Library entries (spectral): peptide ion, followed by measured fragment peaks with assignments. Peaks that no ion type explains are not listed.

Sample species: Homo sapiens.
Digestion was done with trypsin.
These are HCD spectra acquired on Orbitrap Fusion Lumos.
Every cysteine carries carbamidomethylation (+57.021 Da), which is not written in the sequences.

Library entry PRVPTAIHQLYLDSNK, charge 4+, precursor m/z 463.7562
moz = 129.102; ab = 30; ion = y1-18
moz = 130.086; ab = 8; ion = y1-17
moz = 136.076; ab = 100; ion = imm. Y
moz = 147.113; ab = 16; ion = y1
moz = 197.128; ab = 7; ion = internal VP
moz = 244.129; ab = 6; ion = y2-17
moz = 249.160; ab = 40; ion = internal LY-28
moz = 254.161; ab = 14; ion = b2
moz = 261.156; ab = 10; ion = y2
moz = 266.125; ab = 7; ion = internal HQ
moz = 277.155; ab = 10; ion = internal LY
moz = 325.234; ab = 6; ion = a3
moz = 334.194; ab = 8; ion = b9(3+)
moz = 348.187; ab = 24; ion = y3
moz = 353.230; ab = 18; ion = b3
moz = 379.209; ab = 5; ion = internal IHQ
moz = 427.753; ab = 6; ion = b8-18(2+)
moz = 436.758; ab = 29; ion = b8(2+)
moz = 445.203; ab = 7; ion = y4-18
moz = 491.783; ab = 13; ion = b9-18(2+)
moz = 500.788; ab = 88; ion = b9(2+)
moz = 548.326; ab = 5; ion = b10-18(2+)
moz = 548.823; ab = 6; ion = b10-18(2+) 13C
moz = 557.330; ab = 39; ion = b10(2+)
moz = 559.288; ab = 8; ion = y9(2+)
moz = 576.299; ab = 24; ion = y5
moz = 622.368; ab = 9; ion = b6
moz = 638.862; ab = 5; ion = b11(2+)
moz = 651.346; ab = 85; ion = y11(2+)
moz = 707.456; ab = 7; ion = a7
moz = 735.452; ab = 30; ion = b7
moz = 739.361; ab = 10; ion = y6
moz = 852.445; ab = 5; ion = y7
moz = 872.511; ab = 10; ion = b8
Confidence: secure